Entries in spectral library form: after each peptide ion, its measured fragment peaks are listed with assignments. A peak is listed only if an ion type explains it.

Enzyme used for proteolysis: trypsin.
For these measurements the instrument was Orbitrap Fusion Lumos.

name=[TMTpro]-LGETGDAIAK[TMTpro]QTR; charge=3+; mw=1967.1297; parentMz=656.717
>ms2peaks
mass=305.214;height=189 <tag ion>
mass=390.304;height=110 <a1>
mass=418.298;height=307 <b1>
mass=546.346;height=1000 <y7(2+)>
mass=604.362;height=262 <b3>
mass=682.893;height=249 <y10(2+)>
mass=775.926;height=370 <y12(2+)>
mass=782.961;height=95 <b10(2+)>
mass=877.457;height=559 <b6>
mass=890.536;height=118 <y5-NH3>
mass=948.492;height=241 <b7>
mass=1091.685;height=176 <y7>
mass=1263.733;height=124 <y9>
mass=1364.781;height=163 <y10>
mass=1550.841;height=220 <y12>
P(correct): 99%

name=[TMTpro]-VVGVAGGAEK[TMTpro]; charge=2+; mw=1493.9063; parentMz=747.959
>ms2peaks
mass=305.214;height=282 <tag ion>
mass=376.288;height=310 <a1>
mass=404.283;height=1000 <b1>
mass=451.320;height=762 <y1>
mass=503.352;height=451 <b2>
mass=560.373;height=339 <b3>
mass=580.363;height=199 <y2>
mass=631.446;height=192 <a4>
mass=651.399;height=108 <y3>
mass=659.441;height=421 <b4>
mass=708.421;height=118 <y4>
mass=730.478;height=339 <b5>
mass=739.447;height=111 <precursor-NH3(2+)>
mass=765.442;height=475 <y5>
mass=836.479;height=556 <y6>
mass=844.521;height=136 <b7>
mass=915.560;height=124 <b8>
mass=992.570;height=498 <y8>
mass=1044.600;height=321 <b9>
mass=1091.637;height=547 <y9>
P(correct): 99%